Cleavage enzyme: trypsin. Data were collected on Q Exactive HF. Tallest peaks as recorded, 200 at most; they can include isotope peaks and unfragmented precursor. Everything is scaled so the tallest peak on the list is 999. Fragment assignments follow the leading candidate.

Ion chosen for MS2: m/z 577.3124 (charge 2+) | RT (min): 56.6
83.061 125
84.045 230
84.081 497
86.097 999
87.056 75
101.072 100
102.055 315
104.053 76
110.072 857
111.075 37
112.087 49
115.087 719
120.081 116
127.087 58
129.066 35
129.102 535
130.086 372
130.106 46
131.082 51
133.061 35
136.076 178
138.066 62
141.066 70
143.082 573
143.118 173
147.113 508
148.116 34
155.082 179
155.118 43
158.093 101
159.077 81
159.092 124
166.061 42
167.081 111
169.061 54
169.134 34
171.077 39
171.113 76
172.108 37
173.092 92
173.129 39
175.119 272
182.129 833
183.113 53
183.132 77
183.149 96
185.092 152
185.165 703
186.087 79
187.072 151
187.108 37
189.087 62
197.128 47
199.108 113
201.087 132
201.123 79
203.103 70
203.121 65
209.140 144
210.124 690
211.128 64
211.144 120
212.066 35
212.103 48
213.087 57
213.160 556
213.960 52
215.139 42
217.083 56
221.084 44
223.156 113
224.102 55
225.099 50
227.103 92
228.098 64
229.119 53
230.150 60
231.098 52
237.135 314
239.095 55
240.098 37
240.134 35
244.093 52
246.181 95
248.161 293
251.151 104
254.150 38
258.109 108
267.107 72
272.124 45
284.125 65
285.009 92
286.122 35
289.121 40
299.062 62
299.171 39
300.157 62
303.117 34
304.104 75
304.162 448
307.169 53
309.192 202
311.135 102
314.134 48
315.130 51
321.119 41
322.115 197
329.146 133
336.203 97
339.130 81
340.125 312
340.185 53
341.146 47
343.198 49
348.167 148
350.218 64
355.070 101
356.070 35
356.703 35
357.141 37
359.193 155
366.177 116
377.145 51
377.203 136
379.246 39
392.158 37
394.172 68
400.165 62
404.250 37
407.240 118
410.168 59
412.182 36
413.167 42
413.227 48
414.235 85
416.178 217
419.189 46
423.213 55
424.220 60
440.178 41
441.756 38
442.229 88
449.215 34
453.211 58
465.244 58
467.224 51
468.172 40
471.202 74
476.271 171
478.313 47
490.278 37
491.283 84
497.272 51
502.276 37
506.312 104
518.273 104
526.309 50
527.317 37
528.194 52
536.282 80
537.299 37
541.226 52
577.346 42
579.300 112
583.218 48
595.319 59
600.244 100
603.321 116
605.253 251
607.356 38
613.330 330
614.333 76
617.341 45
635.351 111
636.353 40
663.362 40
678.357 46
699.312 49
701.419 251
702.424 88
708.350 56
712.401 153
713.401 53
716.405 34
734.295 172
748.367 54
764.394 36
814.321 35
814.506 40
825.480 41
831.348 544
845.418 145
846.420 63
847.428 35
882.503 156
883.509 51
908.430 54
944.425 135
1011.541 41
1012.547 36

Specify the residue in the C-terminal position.
Lysine (K).

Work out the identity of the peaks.
147.113 [y1+]; 248.161 [y2+]; 377.203 [y3+]; 476.271 [y4+]; 613.330 [y5+]; 307.169 [y5++]; 712.401 [y6+]; 356.703 [y6++]; 825.480 [y7+]; 882.503 [y8+]; 441.756 [y8++]; 1011.541 [y9+]; 143.082 [b2+]; 272.124 [b3+]; 329.146 [b4+]; 442.229 [b5+]; 678.357 [b7+]; 129.102 [y1-H2O+]; 130.086 [y1-NH3+]; 230.150 [y2-H2O+]; 359.193 [y3-H2O+]; 595.319 [y5-H2O+]; 497.272 [y9-H2O++]; 311.135 [b4-H2O+]; 424.220 [b5-H2O+]; 115.087 [a2+]; 414.235 [a5+]; 240.098 [internal-AEG-H2O]; 258.109 [internal-AEG]; 300.157 [internal-EGL]; 336.203 [internal-VHV]; 348.167 [internal-HVE-H2O]; 350.218 [internal-LVH]; 366.177 [internal-HVE]; 407.240 [internal-GLVH]; 465.244 [internal-VHVE]; 467.224 [internal-HVET]; 84.045 [Imm-E-H2O]; 84.081 [Imm-K-NH3]; 86.097 [Imm-L/I]; 102.055 [Imm-E]; 110.072 [Imm-H]; 111.075 [Imm-H iso1]; 130.106 [y1-H2O+ iso1]; 148.116 [y1+ iso1]; 614.333 [y5+ iso1]; 713.401 [y6+ iso1]; 883.509 [y8+ iso1]; 1012.547 [y9+ iso1]

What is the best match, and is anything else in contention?
  AAEGLVHVETK - 0.99

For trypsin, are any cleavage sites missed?
No, none.